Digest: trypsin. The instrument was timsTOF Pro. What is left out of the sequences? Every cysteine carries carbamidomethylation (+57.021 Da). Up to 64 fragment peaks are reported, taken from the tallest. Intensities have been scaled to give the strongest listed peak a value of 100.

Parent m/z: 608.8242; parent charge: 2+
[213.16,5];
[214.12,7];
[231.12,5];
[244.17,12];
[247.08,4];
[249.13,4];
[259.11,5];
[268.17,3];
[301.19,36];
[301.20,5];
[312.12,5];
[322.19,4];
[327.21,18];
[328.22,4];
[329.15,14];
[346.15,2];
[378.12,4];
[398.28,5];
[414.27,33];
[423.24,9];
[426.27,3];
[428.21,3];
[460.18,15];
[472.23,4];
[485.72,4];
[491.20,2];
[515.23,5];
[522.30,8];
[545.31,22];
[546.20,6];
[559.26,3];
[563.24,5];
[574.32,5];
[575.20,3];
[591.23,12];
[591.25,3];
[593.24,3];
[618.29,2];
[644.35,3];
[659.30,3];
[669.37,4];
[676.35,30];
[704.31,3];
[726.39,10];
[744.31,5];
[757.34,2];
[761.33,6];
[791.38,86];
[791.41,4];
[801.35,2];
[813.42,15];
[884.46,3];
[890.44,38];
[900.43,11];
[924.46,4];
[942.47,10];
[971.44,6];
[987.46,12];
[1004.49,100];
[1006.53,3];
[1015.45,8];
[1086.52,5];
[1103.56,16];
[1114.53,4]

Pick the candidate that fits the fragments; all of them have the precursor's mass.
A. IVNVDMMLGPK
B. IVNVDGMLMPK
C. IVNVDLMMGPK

A, sequence IVNVDMMLGPK. Matched b and y ion counts: 12 for A, 9 for B and 10 for C.

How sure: very high, 99%
Matched peaks:
1004.49 y9
791.38 y7
890.44 y8
301.19 y3
414.27 y4
676.35 y6
545.31 y5
327.21 b3
1103.56 y10
460.18 int(NVDM)
329.15 int(NVD)
987.46 y9-NH3
244.17 y2
1086.52 y10-NH3
213.16 b2
398.28 a4
268.17 int(LGP)
428.21 int(VNVD)
426.27 b4
491.20 int(DMML)